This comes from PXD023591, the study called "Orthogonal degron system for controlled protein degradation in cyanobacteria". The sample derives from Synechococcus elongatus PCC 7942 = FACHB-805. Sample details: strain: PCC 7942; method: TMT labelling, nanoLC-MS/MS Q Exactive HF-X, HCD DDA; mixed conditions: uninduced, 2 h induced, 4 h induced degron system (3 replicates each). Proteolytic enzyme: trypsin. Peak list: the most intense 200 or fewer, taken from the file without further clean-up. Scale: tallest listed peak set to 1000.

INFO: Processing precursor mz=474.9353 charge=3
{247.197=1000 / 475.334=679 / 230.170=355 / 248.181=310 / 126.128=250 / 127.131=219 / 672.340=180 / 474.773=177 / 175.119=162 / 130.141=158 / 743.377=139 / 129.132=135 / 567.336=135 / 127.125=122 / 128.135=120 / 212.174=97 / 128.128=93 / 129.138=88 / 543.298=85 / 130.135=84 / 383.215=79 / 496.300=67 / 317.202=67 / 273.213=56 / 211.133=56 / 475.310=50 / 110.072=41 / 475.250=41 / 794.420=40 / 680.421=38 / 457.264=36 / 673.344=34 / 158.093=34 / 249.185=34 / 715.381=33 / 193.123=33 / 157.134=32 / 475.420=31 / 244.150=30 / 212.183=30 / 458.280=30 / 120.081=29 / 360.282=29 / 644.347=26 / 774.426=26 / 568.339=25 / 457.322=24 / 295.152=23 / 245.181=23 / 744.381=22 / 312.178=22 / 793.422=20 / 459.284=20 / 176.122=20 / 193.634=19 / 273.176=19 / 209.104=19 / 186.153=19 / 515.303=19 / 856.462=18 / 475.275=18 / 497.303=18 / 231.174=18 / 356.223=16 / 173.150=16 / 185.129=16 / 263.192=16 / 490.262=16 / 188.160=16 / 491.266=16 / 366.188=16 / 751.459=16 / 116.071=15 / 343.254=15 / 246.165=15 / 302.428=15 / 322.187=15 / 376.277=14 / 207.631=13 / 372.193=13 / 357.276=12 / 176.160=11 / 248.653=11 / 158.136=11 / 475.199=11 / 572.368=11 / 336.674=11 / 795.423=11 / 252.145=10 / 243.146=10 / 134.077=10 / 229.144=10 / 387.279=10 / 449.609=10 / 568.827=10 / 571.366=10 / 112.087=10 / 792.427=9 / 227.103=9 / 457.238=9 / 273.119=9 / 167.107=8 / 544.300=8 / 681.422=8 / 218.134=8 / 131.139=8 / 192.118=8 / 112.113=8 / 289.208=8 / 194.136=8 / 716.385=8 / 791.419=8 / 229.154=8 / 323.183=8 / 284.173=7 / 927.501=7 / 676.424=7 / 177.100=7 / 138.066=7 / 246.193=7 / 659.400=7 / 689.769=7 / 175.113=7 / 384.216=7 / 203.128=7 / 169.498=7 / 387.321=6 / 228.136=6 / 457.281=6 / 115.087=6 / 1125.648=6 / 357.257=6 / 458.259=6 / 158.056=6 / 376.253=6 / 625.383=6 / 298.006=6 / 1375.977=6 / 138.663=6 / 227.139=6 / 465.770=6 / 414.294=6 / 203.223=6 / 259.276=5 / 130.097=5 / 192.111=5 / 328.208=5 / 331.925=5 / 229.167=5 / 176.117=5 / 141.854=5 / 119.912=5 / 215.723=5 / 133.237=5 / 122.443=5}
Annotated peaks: 175.119 -> y1 +R, 312.178 -> y2 +H, 383.215 -> y3 +A, 192.111 -> y3++, 496.300 -> y4 +I, 248.653 -> y4++, 567.336 -> y5 +A, 284.173 -> y5++, 680.421 -> y6 +L, 751.459 -> y7 +A, 317.202 -> b1 +[TMT6plex]-S, 543.298 -> b3 +PE, 672.340 -> b4 +E, 743.377 -> b5 +A, 856.462 -> b6 +L, 927.501 -> b7 +A, 158.093 -> y1-NH3, 295.152 -> y2-NH3, 366.188 -> y3-NH3, 289.208 -> a1, 515.303 -> a3, 644.347 -> a4, 715.381 -> a5, 322.187 -> int. IAH, 110.072 -> Imm-H, 112.087 -> Imm-R-NH3, 230.170 -> whole tag, 126.128 -> reporter, 127.125 -> reporter, 127.131 -> reporter, 128.128 -> reporter, 128.135 -> reporter, 129.132 -> reporter, 129.138 -> reporter, 130.135 -> reporter, 130.141 -> reporter, 131.139 -> reporter, 176.122 -> y1 13C, 231.174 -> whole tag 13C, 384.216 -> y3 13C, 497.303 -> y4 13C, 544.300 -> b3 13C, 568.339 -> y5 13C, 673.344 -> b4 13C, 681.422 -> y6 13C, 716.385 -> a5 13C, 744.381 -> b5 13C
Peptide matches: {"[TMT6plex]-SPEEALAIAHR": 0.99}
Modifications: a TMT 6/10/11-plex tag on the N-terminus
Formula: C59[13C]4H104N17[15N]O19
Theoretical neutral mass: 1421.7830 Da
Explained intensity: 45%
Bond coverage: 9 of 10
From protein: Carbamoyl phosphate synthase large chain (carB, Q31QC6)